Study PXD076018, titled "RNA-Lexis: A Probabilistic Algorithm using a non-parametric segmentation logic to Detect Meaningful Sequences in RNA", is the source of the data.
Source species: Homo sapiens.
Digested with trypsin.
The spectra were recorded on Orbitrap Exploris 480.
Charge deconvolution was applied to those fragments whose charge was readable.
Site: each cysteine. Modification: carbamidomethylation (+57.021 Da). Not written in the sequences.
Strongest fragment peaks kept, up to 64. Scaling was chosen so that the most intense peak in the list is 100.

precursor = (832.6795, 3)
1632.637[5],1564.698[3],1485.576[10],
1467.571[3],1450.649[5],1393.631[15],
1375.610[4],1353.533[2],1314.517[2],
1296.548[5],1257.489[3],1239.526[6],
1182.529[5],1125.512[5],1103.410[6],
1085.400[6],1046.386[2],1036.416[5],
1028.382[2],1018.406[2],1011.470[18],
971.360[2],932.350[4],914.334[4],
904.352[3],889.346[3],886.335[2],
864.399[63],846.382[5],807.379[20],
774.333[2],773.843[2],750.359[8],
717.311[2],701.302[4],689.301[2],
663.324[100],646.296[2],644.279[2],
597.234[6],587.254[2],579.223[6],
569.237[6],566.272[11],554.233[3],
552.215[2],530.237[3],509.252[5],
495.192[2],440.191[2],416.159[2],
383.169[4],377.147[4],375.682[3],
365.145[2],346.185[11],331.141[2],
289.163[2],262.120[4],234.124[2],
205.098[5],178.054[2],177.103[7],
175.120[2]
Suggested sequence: GFGDGYN[Deamidated]GYGGGPGGGNFGGSPGYGGGR (confidence 0.95)
Molecular formula: C108H142N32O38
Calculated monoisotopic mass: 2495.0163 Da
Precursor mass error: +0.2 ppm
Share of listed intensity explained: 89%
Order not shown by the fragments: G1-F2, G5-Y6, N7-Y9, P13-G14
Fragment ions: y1 = 175.120, a2 = 177.103, b2 = 205.098, a3 = 234.124, b3 = 262.120, y3 = 289.163, y4 = 346.185, y8++ = 375.682, b4 = 377.147, int(PGGGN) = 383.169, b5-H2O = 416.159, y5 = 509.252, int(PGGGNF) = 530.237, y6 = 566.272, a6 = 569.237, b6-H2O = 579.223, b6 = 597.234, y7-NH3 = 646.296, y7 = 663.324, y17-NH3++ = 717.311, y8 = 750.359, y19-H2O++ = 773.843, y19-NH3++ = 774.333, y9 = 807.379, y10-H2O = 846.382, y10 = 864.399, a9 = 904.352, b9-H2O = 914.334, b9 = 932.350, b10-H2O = 971.360, y11 = 1011.470, b11-H2O = 1028.382, b11 = 1046.386, b12-H2O = 1085.400, b12 = 1103.410, y12 = 1125.512, y13 = 1182.529, b14 = 1257.489, b15 = 1314.517, b16-H2O = 1353.533, y16-H2O = 1375.610, y16 = 1393.631, y17 = 1450.649, b17-H2O = 1467.571, b17 = 1485.576, y19 = 1564.698, b18 = 1632.637